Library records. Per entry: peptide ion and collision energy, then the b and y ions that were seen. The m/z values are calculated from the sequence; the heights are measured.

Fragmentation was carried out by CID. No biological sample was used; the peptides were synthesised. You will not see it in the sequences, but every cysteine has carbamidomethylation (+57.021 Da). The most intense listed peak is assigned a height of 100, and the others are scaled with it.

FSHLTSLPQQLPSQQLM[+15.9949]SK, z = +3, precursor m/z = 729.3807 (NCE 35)
234.145 1 y2
381.180 4 y3
467.737 26 y8++
485.251 3 b4
494.264 3 y4
506.267 2 b9++
524.279 5 y9++
570.296 16 b10++
586.298 4 b5
588.308 5 y10++
622.323 4 y5
626.838 40 b11++
652.337 1 y11++
673.330 2 b6
675.364 2 b12++
700.864 31 y12++
718.880 2 b13++
750.381 3 y6
757.406 2 y13++
782.910 2 b14++
786.414 15 b7
800.922 1 y14++
837.413 4 y7
846.939 5 b15++
903.481 7 b16++
934.466 100 y8
976.999 10 b17++
1011.526 4 b9
1020.033 5 y18++
1020.515 6 b18++
1047.550 8 y9
1139.584 5 b10
1175.609 2 y10
1252.668 11 b11

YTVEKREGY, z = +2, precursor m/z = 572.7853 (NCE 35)
182.081 2 y1
239.103 2 y2
265.118 14 b2
326.674 5 y5++
364.187 1 b3
391.196 7 y6++
440.730 82 y7++
453.738 13 b7++
482.248 24 b8++
491.254 100 y8++
493.229 7 b4
524.246 29 y4
652.341 63 y5
777.425 5 b6
781.384 65 y6
880.452 51 y7
906.468 2 b7
963.489 2 b8
981.500 6 y8

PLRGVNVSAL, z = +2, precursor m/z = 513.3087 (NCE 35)
203.139 13 y2
211.144 2 b2
290.171 11 y3
319.193 9 b6++
367.245 4 b3
368.727 15 b7++
389.239 38 y4
412.243 48 b8++
447.761 100 b9++
503.282 10 y5
523.335 13 b5
637.378 13 b6
736.446 43 b7
815.473 4 y8
823.478 29 b8
894.516 19 b9

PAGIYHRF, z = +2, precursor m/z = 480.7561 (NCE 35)
166.086 15 y1
169.097 13 b2
226.119 27 b3
311.658 52 y4++
320.166 2 b6++
322.187 14 y2
339.203 28 b4
368.200 10 y5++
396.711 51 y6++
398.217 70 b7++
432.230 41 y7++
459.246 41 y3
502.266 7 b5
622.310 100 y4
639.325 10 b6
735.394 7 y5
792.415 57 y6
795.426 13 b7
863.452 17 y7

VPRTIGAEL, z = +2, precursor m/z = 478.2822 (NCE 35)
197.128 7 b2
261.145 8 y2
332.182 1 y3
348.214 3 b7++
353.230 3 b3
389.203 6 y4
412.735 100 b8++
428.748 27 y8++
454.277 2 b4
567.361 14 b5
603.335 2 y6
624.383 5 b6
695.420 41 b7
759.436 5 y7
824.462 37 b8
856.489 5 y8

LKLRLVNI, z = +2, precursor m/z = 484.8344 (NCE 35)
242.186 16 b2
246.145 17 y2
312.731 3 b5++
345.213 3 y3
355.270 9 b3
362.266 14 b6++
419.287 74 b7++
428.292 94 y7++
458.297 3 y4
511.371 5 b4
614.398 17 y5
624.456 10 b5
723.524 57 b6
727.482 100 y6
837.567 14 b7
855.577 8 y7

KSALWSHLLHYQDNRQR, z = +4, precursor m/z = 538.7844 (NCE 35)
175.119 2 y1
287.171 34 b3
303.178 1 y2
372.848 1 y8+++
391.889 2 b10+++
400.255 1 b4
405.716 3 b7++
408.707 1 y6++
410.543 3 y9+++
446.244 2 b11+++
448.237 5 y10+++
459.279 1 y3
462.259 5 b8++
488.930 3 b12+++
490.239 6 y7++
493.924 7 y11+++
518.801 5 b9++
522.934 6 y12+++
527.272 13 b13+++
558.768 13 y8++
565.286 1 b14+++
573.322 3 y4
584.961 8 y13+++
586.335 3 b5
587.330 3 b10++
615.310 22 y9++
617.320 1 b15+++
622.655 11 y14+++
646.334 17 y15+++
660.006 2 b16+++
671.852 6 y10++
673.367 3 b6
675.345 100 y16+++
740.382 6 y11++
783.898 8 y12++
790.404 20 b13++
810.426 2 b7
876.938 6 y13++
933.480 2 y14++